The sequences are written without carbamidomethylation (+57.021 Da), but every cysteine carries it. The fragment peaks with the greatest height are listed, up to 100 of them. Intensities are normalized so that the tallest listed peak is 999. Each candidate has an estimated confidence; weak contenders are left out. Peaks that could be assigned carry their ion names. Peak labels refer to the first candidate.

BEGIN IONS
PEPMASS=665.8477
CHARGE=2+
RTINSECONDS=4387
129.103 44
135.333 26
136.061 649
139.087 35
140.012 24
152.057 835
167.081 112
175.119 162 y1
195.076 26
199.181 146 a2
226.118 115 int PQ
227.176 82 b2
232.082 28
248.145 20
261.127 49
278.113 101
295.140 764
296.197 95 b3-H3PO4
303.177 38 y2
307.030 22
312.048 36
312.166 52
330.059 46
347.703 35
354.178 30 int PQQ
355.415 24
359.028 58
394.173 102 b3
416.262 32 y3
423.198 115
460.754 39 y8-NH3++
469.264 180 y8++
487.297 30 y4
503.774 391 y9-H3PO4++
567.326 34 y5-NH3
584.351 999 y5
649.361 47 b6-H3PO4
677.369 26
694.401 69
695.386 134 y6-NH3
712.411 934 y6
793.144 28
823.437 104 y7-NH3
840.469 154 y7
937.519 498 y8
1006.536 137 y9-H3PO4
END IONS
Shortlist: {"LLS(ph)PQQPALQR": 0.99}
Elemental formula: C55H96N17O19P | Bonds covered: 9 of 10 | Organism: Homo sapiens | Precursor neutral mass: 1329.681 Da | Residues whose order the peaks leave open: none

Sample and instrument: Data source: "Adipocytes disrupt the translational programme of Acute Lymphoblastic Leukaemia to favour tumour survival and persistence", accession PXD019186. This one is from Homo sapiens. The study asks how bone marrow adipocytes change the signalling of acute lymphoblastic leukaemia cells. Nalm-6 cells were co-cultured with 3T3-L1 adipocytes or pre-adipocytes for 24 or 72 h, then profiled by label-free phosphoproteomics. There were two biological replicates per condition, each injected twice. Recorded for this sample: strain: Nalm-6; material: leukaemia cells isolated from co-culture; health: acute lymphoblastic leukaemia; medium: RPMI 1640 with 10% FBS; extract: phosphopeptides (TiO2 enrichment). The proteins were cleaved with trypsin. Acquisition was done on Q Exactive.